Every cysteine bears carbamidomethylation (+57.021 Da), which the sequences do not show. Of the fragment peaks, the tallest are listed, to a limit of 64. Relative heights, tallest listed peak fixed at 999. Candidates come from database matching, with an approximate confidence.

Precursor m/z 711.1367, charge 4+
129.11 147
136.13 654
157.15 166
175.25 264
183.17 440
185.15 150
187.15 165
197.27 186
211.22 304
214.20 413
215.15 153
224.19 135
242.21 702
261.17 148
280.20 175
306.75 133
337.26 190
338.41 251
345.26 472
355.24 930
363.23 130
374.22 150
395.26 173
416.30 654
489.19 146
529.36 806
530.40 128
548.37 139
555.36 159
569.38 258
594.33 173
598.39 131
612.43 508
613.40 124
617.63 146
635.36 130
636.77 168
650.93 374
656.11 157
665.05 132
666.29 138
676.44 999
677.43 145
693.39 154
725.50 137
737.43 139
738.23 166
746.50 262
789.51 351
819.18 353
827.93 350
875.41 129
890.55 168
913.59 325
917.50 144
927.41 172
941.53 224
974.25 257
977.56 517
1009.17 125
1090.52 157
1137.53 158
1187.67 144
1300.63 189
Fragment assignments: {"175.25": "y1 +R", "345.26": "y3 +GI", "416.30": "y4 +A", "529.36": "y5 +L", "676.44": "y6 +M[Oxidation]", "789.51": "y7 +L", "395.26": "y7++", "890.55": "y8 +T", "977.56": "y9 +S", "1090.52": "y10 +L", "1187.67": "y11 +P", "242.21": "b2 +QL", "355.24": "b3 +L", "665.05": "b11++", "746.50": "b12++ +Y", "827.93": "b13++ +Y", "157.15": "y1-H2O", "224.19": "b2-H2O", "337.26": "b3-H2O", "548.37": "b5-NH3", "737.43": "b12-H2O++", "819.18": "b13-H2O++", "214.20": "a2", "136.13": "imm Y", "530.40": "y5 13C", "677.43": "y6 13C"}
Suggested sequence: QLLPIYDKPM[Oxidation]IYYPLSTLM[Oxidation]LAGIR, very high
Chemical formula: C133H213N29O35S2
Theoretical neutral mass: 2840.5220 Da
Mass error: -1.5 ppm
Intensity explained: 57%
Backbone bonds with an ion: 14 of 23
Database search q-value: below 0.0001
Neutral mass: 2840.518 Da

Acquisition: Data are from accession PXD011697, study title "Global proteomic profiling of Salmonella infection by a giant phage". Conditions of this sample: organism: Salmonella enterica serovar Typhimurium; material: cells; medium: M9CA medium with glucose. Proteins were digested with trypsin. Instrument used: Orbitrap Fusion Lumos. Low-resolution MS/MS; allow 0.5 m/z on fragment masses.